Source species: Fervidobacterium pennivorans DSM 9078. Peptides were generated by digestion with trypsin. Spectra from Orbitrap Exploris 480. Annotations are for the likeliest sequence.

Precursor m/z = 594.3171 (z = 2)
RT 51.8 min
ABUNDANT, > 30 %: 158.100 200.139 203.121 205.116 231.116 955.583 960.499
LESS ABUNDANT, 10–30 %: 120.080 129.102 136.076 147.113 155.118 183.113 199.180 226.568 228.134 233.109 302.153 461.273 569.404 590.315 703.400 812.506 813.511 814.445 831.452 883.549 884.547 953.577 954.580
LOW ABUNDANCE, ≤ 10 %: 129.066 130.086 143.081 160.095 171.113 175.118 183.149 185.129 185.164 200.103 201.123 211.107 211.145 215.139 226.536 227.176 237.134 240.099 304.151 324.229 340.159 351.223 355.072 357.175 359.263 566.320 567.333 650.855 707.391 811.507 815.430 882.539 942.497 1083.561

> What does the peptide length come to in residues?
Length: 10 residues.

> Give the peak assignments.
147.113 -> y1; 461.273 -> y4; 590.315 -> y5; 703.400 -> y6; 831.452 -> y7; 960.499 -> y8; 228.134 -> b2; 357.175 -> b3; 129.102 -> y1-H2O; 130.086 -> y1-NH3; 942.497 -> y8-H2O; 211.107 -> b2-NH3; 200.139 -> a2

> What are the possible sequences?
NLEQLESNIK
Confidence: 0.99
Other contenders: none

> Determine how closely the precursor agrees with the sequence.
The m/z should be 594.3170 in theory, so the error is +0.2 ppm.

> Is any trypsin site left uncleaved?
The peptide contains none.

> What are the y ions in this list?
y1, y4, y5, y6, y7 and y8.